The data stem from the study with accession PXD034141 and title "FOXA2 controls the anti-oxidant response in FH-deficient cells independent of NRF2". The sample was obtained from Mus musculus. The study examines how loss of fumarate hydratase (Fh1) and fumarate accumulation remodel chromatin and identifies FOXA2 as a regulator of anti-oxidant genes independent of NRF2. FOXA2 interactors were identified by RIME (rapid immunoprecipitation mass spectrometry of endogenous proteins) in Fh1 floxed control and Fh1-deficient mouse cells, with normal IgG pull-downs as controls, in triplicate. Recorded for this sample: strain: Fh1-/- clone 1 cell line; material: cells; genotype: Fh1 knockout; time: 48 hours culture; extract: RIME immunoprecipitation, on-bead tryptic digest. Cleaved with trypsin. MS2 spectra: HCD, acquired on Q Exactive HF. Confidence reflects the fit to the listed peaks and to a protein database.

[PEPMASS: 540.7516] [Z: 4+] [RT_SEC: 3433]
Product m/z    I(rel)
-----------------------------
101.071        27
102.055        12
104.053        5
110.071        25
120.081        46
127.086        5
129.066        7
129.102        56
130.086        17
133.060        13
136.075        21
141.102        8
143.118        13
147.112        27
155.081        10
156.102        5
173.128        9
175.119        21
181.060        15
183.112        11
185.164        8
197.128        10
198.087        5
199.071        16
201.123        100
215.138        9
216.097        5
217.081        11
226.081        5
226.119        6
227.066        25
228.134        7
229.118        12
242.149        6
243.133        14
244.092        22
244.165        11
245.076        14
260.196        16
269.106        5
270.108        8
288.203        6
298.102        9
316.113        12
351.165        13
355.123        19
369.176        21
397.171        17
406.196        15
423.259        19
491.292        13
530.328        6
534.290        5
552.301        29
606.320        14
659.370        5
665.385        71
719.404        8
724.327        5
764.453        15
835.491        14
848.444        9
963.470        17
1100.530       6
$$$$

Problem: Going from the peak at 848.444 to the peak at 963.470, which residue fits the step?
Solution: Here the gap is 115.026, a match for aspartate (D) with its residue mass of 115.027.

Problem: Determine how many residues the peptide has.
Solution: Residues: 18.

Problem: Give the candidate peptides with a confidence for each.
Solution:
1. DLQDQLSEMHDELDSTKR | near certain

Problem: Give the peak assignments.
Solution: 101.071 = Q immonium | 102.055 = E immonium | 104.053 = M immonium | 110.071 = H immonium | 175.119 = y1 | 201.123 = a2 | 229.118 = b2 | 491.292 = y4 | 606.320 = y5 | 719.404 = y6 | 724.327 = y12 2+ | 848.444 = y7 | 963.470 = y8 | 1100.530 = y9